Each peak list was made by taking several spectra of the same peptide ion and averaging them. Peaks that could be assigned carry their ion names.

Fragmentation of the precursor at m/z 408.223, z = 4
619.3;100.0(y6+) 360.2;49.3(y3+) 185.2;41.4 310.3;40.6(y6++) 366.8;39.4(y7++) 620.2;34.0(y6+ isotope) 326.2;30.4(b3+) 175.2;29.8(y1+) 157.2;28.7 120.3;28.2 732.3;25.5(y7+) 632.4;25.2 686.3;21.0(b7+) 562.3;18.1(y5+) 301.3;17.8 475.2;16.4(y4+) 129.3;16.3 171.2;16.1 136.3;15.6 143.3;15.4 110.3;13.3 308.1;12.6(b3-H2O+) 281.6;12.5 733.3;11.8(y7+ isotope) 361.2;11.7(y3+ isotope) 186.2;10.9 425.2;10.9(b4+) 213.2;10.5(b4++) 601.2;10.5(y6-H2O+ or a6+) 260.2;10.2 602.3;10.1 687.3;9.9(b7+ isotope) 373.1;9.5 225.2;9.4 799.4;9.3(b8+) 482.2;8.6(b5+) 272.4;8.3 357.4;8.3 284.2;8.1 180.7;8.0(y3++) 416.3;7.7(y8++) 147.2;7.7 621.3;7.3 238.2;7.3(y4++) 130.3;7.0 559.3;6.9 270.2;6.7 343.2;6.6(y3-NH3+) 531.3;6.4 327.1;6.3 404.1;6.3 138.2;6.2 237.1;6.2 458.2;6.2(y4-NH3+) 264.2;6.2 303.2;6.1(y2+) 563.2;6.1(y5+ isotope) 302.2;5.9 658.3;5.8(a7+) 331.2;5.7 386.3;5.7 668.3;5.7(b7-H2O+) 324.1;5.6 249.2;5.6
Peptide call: TSHVGFGLVLGSDGKR (0.99)
Modifications: none; Calculated monoisotopic mass: 1628.8635 Da; Share of listed intensity explained: 58%; Order not fixed by the main ion series: T1-H3, F6-G7

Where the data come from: Species: Zea mays. Fragmentation was done with HCD. MS2 resolution: low (0.5 m/z tolerance).